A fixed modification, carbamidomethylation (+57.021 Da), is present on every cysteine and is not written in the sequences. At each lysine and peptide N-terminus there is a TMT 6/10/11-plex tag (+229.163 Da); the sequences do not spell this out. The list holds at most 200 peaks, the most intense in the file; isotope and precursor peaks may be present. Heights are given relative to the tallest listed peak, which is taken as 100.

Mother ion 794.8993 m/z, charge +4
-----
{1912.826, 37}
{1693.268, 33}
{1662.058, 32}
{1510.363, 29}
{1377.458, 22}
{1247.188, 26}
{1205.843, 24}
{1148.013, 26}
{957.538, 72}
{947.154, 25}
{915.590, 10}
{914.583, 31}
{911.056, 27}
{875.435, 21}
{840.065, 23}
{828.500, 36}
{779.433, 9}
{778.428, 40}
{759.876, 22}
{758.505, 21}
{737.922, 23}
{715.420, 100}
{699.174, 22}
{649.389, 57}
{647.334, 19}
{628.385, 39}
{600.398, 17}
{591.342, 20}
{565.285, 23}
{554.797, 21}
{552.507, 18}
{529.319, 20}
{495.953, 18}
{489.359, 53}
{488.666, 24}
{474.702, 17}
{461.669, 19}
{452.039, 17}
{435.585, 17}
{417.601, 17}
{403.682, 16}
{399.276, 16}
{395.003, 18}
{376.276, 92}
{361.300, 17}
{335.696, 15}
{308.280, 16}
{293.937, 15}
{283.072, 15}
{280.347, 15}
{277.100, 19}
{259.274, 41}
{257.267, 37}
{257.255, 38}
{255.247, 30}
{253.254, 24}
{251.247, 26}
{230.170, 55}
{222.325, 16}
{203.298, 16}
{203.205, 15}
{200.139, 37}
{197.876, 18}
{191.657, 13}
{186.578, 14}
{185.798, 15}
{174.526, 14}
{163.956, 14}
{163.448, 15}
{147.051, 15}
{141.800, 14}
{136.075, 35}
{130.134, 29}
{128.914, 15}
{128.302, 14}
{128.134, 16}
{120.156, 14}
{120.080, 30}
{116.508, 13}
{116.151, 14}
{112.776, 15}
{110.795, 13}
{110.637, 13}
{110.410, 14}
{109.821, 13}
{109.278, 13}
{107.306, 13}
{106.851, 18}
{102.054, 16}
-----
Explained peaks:
376.276	y1+ +K
489.359	y2+ +L
649.389	y3+ +C
778.428	y4+ +E
529.319	b3+ +LGE
628.385	b4+ +V
715.420	b5+ +S
828.500	b6+ +L
957.538	b7+ +E
875.435	y5-NH3+
102.054	immonium E
120.080	immonium F
136.075	immonium Y
230.170	intact tag
128.134	reporter ion
130.134	reporter ion
779.433	y4+ iso1
Best hit: LGEVSLETEQYEQSISDFNECLK, 90%
Modified residues: only the fixed ones
Elemental formula: C132[13C]8H220N30[15N]2O49S
Mass error: +1.4 ppm
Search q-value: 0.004
Order not shown by the fragments: L1-E3, T8-N19

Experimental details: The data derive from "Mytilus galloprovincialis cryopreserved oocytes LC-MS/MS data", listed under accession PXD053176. The sample was sourced from Mytilus galloprovincialis. Protease: trypsin. Acquired on LTQ Orbitrap Elite.